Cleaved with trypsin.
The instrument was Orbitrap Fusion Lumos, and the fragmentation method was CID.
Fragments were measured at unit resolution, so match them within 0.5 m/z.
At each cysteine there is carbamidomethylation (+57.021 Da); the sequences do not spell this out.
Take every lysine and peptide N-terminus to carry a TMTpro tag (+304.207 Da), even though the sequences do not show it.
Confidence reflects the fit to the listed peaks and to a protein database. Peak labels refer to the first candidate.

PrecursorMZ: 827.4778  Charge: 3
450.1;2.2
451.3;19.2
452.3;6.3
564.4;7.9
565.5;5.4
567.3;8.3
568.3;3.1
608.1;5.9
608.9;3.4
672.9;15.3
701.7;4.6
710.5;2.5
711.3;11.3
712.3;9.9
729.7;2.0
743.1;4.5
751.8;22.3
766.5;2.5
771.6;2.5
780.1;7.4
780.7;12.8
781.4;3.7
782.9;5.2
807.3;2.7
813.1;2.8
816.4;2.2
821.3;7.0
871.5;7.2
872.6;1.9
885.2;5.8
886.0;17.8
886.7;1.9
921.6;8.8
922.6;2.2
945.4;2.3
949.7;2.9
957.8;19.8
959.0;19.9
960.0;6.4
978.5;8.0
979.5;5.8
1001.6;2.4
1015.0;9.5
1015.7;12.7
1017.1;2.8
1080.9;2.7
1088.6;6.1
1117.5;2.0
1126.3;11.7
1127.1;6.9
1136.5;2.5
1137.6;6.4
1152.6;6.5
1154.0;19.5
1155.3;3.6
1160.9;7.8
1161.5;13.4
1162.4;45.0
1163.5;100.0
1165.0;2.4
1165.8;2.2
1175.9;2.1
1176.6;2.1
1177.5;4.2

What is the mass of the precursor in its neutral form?
2479.412 Da = 3 × (m/z − 1.00728).

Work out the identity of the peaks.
[(451.3, "y1+"), (564.4, "y2+"), (711.3, "y3+"), (921.6, "y5+"), (978.5, "y6+"), (957.8, "y12++"), (1015.0, "y13++"), (567.3, "b2+"), (672.9, "b6++"), (751.8, "b8++"), (780.7, "b9++"), (886.0, "b11++"), (959.0, "b12++"), (1015.7, "b13++"), (568.3, "b2+ isotope"), (922.6, "y5+ isotope"), (979.5, "y6+ isotope")]

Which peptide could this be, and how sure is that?
  FDSEKEGTGPIFIK - 99%

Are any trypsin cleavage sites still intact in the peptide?
Cleavage did not occur after K5; the total is 1.

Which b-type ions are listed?
b2, b6, b8, b9, b11, b12 and b13.